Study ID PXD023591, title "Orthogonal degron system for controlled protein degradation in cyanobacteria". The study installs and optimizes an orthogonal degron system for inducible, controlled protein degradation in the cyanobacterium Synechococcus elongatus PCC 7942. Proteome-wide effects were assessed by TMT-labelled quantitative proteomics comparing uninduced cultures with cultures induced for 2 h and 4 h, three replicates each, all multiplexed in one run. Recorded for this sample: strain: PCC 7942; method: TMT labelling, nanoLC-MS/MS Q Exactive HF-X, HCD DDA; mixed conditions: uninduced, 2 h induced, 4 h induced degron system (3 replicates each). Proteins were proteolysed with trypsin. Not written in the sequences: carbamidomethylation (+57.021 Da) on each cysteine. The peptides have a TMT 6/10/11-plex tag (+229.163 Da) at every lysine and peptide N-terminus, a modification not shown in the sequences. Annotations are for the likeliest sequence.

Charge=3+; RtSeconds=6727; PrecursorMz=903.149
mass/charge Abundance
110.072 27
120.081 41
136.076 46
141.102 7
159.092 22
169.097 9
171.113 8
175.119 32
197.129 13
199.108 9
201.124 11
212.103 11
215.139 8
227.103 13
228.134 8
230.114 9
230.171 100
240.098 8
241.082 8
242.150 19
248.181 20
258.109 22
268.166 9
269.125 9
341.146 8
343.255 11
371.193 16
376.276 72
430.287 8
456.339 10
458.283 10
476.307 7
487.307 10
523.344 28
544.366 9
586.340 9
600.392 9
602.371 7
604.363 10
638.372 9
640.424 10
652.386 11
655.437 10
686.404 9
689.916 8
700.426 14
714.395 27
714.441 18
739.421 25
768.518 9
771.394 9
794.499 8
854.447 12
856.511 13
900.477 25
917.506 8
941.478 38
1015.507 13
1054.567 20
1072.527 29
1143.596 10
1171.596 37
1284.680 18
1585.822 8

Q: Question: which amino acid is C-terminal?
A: Lysine [K].

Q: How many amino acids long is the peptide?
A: Residue count: 19.

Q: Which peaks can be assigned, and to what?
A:
y_1 +K	376.28
y_2 +F	523.34
y_3 +E	652.39
y_4 +S	739.42
y_5 +D	854.45
y_6 +S	941.48
y_7 +I	1054.57
b_1 +L	343.26
b_2 +D	458.28
b_3 +Q	586.34
b_4 +Q	714.40
b_5 +W	900.48
a_2	430.29
a_4	686.40
int. LQE	371.19
imm F	120.08
imm W	159.09
intact tag	230.17

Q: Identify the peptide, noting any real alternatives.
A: LDQQWNGVLQELISDSEFK, very strong, 99%